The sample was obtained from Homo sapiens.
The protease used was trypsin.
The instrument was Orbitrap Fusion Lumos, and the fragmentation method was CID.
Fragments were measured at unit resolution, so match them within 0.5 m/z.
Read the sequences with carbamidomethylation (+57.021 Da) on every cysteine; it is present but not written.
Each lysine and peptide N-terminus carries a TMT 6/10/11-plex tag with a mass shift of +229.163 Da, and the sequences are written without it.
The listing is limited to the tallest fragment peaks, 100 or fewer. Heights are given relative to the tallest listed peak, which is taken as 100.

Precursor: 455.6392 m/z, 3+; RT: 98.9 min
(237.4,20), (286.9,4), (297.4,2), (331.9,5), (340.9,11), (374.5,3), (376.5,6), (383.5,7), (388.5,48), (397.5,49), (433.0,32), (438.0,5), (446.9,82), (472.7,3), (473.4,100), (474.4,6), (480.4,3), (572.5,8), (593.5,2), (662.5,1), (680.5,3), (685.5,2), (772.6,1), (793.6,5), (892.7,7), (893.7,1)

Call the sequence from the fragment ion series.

Precursor neutral mass is 1363.896 Da (m/z 455.6392, charge state 3+).

Take water plus a proton (19.018) as the start and read the y series from the C-terminus:
y1 376.5: +357.5 = K(+229.16)
y2 473.4: +96.9 = P
y3 572.5: +99.1 = V
y4 685.5: +113.0 = L/I
y5 772.6: +87.1 = S
The whole peptide (MH+) lies 592.3 above the last y ion, matching a gap that this step does not resolve

b ladder, read from the N-terminal end, beginning with a proton (1.007):
b2 480.4: +479.4 = possibly H + L/I, or S + Y, after taking off the terminal +229.16 (order not shown)
b3 593.5: +113.1 = L/I
b4 680.5: +87.0 = S
b5 793.6: +113.1 = L/I
b6 892.7: +99.1 = V
Going from the last b ion to the whole peptide (MH+ minus water): 454.2 = possibly K(+229.16) + P (order not shown)

Partial sequence: (479.4 Da)LSLVPK. Read L as L or I.

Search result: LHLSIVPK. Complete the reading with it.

The gap of 479.4 is (tmt)-LH, calculated 479.306.
Calculated mass 1363.896 Da; observed 1363.896 Da.

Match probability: 99%
Peaks accounted for: y2 = 473.4; b6++ = 446.9; b5++ = 397.5; b5-H2O++ = 388.5; y2++ = 237.4; b4++ = 340.9; y3 = 572.5; b6 = 892.7; y2 isotope = 474.4; y1 = 376.5; b6-H2O++ = 438.0; b4-H2O++ = 331.9; b5 = 793.6; y3++ = 286.9; b2 = 480.4; b4 = 680.5; b3 = 593.5; y4 = 685.5; b4-H2O = 662.5; b6 isotope = 893.7; y5 = 772.6